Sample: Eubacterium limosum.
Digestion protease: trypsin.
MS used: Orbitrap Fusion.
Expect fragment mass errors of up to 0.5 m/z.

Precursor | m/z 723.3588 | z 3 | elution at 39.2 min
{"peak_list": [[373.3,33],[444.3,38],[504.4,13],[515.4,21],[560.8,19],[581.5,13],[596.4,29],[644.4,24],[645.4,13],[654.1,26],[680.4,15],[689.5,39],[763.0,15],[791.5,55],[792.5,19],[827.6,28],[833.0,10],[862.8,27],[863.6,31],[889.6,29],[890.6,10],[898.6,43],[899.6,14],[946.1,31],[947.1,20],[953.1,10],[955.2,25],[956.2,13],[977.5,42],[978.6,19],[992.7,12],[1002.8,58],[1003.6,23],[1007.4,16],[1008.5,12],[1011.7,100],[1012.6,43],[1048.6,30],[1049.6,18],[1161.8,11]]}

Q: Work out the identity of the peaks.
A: 373.3 -> y3 | 444.3 -> y4 | 515.4 -> y5 | 644.4 -> y6 | 791.5 -> y7 | 977.5 -> y9 | 1048.6 -> y10 | 1161.8 -> y11 | 581.5 -> y11²⁺ | 1007.4 -> b9 | 504.4 -> b9²⁺ | 560.8 -> b10²⁺ | 596.4 -> b11²⁺ | 654.1 -> b12²⁺ | 689.5 -> b13²⁺ | 763.0 -> b14²⁺ | 827.6 -> b15²⁺ | 898.6 -> b17²⁺ | 955.2 -> b18²⁺ | 1011.7 -> b19²⁺ | 680.4 -> b13-H2O²⁺ | 889.6 -> b17-H2O²⁺ | 946.1 -> b18-H2O²⁺ | 645.4 -> y6 13C | 792.5 -> y7 13C | 978.6 -> y9 13C | 1008.5 -> b9 13C | 1049.6 -> y10 13C

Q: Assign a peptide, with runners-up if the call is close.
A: GMKEEDMSVIADAFEAALIK 99%

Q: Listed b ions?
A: b9, b10, b11, b12, b13, b14, b15, b17, b18 and b19.